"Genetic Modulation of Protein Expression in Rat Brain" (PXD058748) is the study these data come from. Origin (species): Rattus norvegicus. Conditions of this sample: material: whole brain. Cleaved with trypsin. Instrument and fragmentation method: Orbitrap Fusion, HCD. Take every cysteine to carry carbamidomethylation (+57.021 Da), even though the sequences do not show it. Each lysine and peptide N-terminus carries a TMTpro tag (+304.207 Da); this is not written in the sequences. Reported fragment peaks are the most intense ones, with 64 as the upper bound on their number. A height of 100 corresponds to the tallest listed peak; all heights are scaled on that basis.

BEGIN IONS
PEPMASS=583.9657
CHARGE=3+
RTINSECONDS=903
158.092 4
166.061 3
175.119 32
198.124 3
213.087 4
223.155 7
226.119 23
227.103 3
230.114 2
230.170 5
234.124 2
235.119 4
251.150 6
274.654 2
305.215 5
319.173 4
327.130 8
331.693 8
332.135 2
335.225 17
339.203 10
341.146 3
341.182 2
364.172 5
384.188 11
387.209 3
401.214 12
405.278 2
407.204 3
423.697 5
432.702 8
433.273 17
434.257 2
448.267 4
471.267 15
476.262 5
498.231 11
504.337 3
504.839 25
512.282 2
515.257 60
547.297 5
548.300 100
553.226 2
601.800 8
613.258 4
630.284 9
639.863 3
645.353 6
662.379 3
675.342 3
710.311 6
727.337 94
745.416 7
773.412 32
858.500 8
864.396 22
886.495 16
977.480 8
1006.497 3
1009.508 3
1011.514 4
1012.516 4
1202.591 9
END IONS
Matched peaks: 175.119: y_1, 401.214: y_3, 515.257: y_4, 630.284: y_5, 727.337: y_6, 364.172: y_6(2+), 864.396: y_7, 432.702: y_7(2+), 977.480: y_8, 1202.591: y_10, 601.800: y_10(2+), 433.273: b_1, 548.300: b_2, 645.353: b_3, 773.412: b_4, 886.495: b_5, 512.282: b_6(2+), 675.342: b_9(2+), 158.092: y_1-NH3, 384.188: y_3-NH3, 498.231: y_4-NH3, 613.258: y_5-NH3, 710.311: y_6-NH3, 423.697: y_7-H2O(2+), 405.278: a_1, 745.416: a_4, 858.500: a_5, 198.124: int(PQ-CO), 213.087: int(DP), 223.155: int(LH-CO), 226.119: int(PQ), 227.103: int(PE), 235.119: int(HP), 251.150: int(LH), 327.130: int(PDN), 339.203: int(PQL), 341.146: int(DPQ), 476.262: int(PQLH), 553.226: int(PDNPE), 305.215: intact tag
Peptide: QDPQLHPDNPER
Confidence: secure, 99%
Alternatives: -
Modified residues: only the fixed ones
Precursor mass error: -0.8 ppm
Share of listed intensity explained: 82%
Protein: Large ribosomal subunit protein bL28m (Mrpl28, A0A8I6AFT9)
Residues: 172-183
Taxon: Rattus norvegicus
Observed mass: 1748.875 Da